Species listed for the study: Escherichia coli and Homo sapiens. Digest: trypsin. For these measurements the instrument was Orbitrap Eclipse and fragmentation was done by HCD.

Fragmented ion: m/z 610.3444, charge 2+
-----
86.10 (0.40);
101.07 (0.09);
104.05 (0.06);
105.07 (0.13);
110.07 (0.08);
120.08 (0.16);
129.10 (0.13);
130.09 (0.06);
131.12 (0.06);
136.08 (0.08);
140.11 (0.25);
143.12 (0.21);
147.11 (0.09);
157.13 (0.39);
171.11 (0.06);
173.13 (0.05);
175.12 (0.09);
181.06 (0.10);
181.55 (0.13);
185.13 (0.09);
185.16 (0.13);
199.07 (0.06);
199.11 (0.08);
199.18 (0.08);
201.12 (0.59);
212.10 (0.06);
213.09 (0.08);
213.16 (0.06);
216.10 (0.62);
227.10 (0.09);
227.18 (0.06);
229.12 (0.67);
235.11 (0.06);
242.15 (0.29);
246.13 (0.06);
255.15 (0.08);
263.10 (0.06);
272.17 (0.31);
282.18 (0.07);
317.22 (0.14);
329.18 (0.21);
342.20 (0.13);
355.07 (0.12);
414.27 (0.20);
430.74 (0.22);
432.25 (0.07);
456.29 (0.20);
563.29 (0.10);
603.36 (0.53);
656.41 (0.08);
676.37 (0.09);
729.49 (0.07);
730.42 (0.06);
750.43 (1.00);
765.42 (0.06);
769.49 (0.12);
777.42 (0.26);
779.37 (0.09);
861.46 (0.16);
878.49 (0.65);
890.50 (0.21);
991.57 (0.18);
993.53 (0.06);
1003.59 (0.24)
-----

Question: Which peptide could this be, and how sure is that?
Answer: DLLQFFK(prop)PR
Est. probability: 90%
Close rivals: n/a

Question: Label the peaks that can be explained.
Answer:
86.10 → imm L/I
101.07 → imm Q
120.08 → imm F
175.12 → y1
199.18 → internal-LL-CO
201.12 → a2
227.18 → internal-LL
229.12 → b2
242.15 → internal-LQ
255.15 → y2-NH3
272.17 → y2
282.18 → internal-K(prop)P
342.20 → b3
456.29 → y3
603.36 → y4
750.43 → y5
861.46 → y6-NH3
878.49 → y6
991.57 → y7

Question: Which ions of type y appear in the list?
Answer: y1, y2, y3, y4, y5, y6 and y7.

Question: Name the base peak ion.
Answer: The peak at m/z 750.43 is the ion y5, which here means the last 5 residues (FFKPR), charge 1+.

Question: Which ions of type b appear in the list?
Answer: b2 and b3.